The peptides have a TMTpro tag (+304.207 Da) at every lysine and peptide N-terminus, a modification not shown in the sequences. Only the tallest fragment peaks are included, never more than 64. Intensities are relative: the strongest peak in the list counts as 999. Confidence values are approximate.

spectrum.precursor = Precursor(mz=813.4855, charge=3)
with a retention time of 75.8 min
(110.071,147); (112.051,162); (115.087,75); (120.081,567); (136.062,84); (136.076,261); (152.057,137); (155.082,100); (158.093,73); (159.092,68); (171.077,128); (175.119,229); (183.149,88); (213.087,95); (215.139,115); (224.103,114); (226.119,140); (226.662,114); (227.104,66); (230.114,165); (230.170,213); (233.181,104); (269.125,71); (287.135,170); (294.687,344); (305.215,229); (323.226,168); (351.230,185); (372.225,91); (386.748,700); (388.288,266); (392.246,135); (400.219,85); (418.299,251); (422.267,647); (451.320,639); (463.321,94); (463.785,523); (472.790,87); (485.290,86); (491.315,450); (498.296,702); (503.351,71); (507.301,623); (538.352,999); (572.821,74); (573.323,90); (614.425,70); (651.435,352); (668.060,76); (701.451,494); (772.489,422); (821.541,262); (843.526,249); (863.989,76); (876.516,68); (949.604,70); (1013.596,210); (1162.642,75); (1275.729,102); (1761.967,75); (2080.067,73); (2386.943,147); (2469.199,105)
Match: SVPLAATSMLITQGLISK
Estimated confidence: 0.99
Could also be: none in contention
Formula: C97[13C]14H194N22[15N]4O31S
Monoisotopic mass: 2437.4475 Da
Share of listed intensity explained: 37%
Source protein: OCIA domain-containing protein 1 (OCIAD1, Q9NX40)
Location: 47-64
Organism: Homo sapiens
Order not shown by the fragments: P3-L4, T7-M9, I11-T12, G14-L15
Identified fragments:
ion	m/z
y1	451.320
y2	538.352
y3	651.435
y5	821.541
y6	949.604
b1	392.246
b2	491.315
b4	701.451
b5	772.489
b6	843.526
b9	1162.642
b10	1275.729
b8-H2O	1013.596
a2	463.321
int. TQG-H2O	269.125
int. TQG	287.135
int. ITQG	400.219
tag ion	305.215

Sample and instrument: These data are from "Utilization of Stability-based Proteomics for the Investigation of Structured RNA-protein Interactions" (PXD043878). Taxon: Homo sapiens. Experimental condition: strain: LNCaP; material: nuclear lysate. Protease: trypsin. Fragmentation by HCD; spectra measured on Orbitrap Exploris 480.